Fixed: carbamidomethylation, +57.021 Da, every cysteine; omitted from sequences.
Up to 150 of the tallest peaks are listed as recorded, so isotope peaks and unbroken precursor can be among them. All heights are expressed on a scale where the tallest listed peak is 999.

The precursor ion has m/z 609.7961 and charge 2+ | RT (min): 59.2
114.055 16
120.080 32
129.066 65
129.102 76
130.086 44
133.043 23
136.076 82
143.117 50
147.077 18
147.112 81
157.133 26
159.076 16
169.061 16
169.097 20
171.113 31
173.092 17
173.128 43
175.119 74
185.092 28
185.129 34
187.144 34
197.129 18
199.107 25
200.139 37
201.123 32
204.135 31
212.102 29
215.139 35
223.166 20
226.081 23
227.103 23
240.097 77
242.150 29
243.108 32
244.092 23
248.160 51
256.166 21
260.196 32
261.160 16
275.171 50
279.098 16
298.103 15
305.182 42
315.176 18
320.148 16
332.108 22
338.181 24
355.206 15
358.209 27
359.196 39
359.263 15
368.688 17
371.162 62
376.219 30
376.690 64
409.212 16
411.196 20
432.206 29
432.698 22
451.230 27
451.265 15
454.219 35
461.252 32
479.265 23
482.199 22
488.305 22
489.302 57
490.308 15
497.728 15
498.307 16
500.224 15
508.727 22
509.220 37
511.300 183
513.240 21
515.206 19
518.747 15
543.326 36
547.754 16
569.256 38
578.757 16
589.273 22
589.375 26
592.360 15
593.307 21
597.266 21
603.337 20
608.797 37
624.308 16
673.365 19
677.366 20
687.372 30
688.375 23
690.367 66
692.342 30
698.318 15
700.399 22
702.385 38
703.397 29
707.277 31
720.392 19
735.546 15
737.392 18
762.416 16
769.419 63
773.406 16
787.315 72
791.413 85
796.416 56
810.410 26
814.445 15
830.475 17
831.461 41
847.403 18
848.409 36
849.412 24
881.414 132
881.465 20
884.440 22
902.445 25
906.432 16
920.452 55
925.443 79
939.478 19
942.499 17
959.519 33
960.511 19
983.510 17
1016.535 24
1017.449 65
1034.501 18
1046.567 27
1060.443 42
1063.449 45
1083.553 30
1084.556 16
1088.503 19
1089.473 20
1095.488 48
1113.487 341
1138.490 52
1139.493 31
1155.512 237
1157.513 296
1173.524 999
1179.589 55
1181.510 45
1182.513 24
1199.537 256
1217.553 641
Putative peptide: [Acetyl]-AANETSDEVLK
Match confidence: very likely, 90%
Error: +0.1 ppm | Explained intensity: 8% | Bond coverage: 10 of 10 | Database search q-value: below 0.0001 | From protein: CCDC113/CCDC96 coiled-coil domain-containing protein (g.19390, A0A1B6FZF4) | Measured neutral mass: 1217.578 Da
Ion assignments: 114.055 is b(1); 129.102 is y(1)-H2O; 130.086 is y(1)-NH3; 147.112 is y(1); 185.092 is b(2); 260.196 is y(2); 359.263 is y(3); 488.305 is y(4); 603.337 is y(5); 690.367 is y(6); 773.406 is y(7)-H2O; 791.413 is y(7); 902.445 is y(8)-H2O; 920.452 is y(8); 1034.501 is y(9); 1088.503 is y(10)-NH3

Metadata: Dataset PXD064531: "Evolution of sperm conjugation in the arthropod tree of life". Recorded for this sample: organism: Cuerna striata; material: spermatostyles (pooled from several males); extract: SDS-PAGE gel slice, in-gel tryptic digest; fraction: gel slice 2. The peptides result from digestion with trypsin. Spectra from Orbitrap Fusion Lumos.